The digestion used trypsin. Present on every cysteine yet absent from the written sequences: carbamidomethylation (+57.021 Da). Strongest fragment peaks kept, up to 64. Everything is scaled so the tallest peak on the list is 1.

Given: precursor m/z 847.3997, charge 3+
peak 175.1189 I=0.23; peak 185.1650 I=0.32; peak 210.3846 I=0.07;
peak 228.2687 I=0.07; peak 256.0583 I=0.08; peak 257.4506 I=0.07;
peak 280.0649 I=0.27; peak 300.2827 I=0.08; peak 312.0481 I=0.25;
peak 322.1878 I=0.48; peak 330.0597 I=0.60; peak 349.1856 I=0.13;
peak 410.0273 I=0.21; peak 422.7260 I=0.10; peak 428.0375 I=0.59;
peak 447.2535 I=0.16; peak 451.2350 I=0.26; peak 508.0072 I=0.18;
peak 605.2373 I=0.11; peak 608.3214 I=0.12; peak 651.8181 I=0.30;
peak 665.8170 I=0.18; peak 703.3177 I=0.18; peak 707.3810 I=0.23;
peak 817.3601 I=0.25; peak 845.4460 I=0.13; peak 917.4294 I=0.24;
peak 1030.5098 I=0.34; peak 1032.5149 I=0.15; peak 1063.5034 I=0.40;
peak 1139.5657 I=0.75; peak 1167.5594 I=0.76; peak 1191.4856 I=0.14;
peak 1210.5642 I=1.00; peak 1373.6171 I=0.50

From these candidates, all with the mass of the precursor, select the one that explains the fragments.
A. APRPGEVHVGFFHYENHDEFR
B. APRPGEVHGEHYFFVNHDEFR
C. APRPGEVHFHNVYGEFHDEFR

(B)
The counts of b and y ions that match are 8 for A, 14 for B and 7 for C.

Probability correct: 99%
Peak labels:
- 1210.5642: y9
- 1167.5594: b11
- 1139.5657: a11
- 1373.6171: y10
- 322.1878: y2
- 1063.5034: y8
- 1030.5098: b10
- 451.2350: y3
- 817.3601: y6
- 175.1189: y1
- 707.3810: b7
- 703.3177: y5
- 665.8170: b12++
- 608.3214: b6
- 422.7260: b8++